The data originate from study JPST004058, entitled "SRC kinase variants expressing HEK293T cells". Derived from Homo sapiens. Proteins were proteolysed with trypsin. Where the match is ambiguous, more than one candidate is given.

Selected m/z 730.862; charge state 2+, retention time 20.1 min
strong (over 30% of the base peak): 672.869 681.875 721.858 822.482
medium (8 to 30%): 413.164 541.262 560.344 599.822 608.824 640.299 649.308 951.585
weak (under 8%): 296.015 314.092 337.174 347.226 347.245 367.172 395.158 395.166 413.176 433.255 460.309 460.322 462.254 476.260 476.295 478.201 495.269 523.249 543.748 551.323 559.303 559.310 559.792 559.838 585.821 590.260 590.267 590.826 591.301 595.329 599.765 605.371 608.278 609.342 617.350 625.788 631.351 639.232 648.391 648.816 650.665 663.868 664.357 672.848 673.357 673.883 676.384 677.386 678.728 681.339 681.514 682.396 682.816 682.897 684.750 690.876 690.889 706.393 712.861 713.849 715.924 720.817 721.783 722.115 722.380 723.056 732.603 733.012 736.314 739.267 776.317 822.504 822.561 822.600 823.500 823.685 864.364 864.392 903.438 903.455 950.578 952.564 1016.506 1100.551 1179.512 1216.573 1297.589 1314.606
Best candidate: EDS(ph)VKPGAHLTVK, probability 0.99
Molecular formula: C60H102N17O23P
Explained intensity: 51%
Taxon: Homo sapiens
Neutral mass: 1459.709 Da
Ion assignments: 314.092 b3-H3PO4 | 347.226 y3 | 395.166 S(ph)VK internal | 413.164 b4-H3PO4 | 460.309 y4 | 476.260 PGAHL internal | 541.262 b5-H3PO4 | 559.838 y11-H3PO4^2+ | 599.765 b11-NH3^2+ | 599.822 y11-H2O^2+ | 608.278 b11^2+ | 608.824 y11^2+ | 617.350 y12-H3PO4^2+ | 639.232 b5 | 648.816 b12-H2O^2+ | 681.875 precursor-H3PO4^2+ | 721.858 precursor-H2O^2+ | 822.482 y8 | 864.364 b8 | 903.438 b9-H3PO4 | 950.578 y9 | 1016.506 b10-H3PO4 | 1297.589 b12-NH3 | 1314.606 b12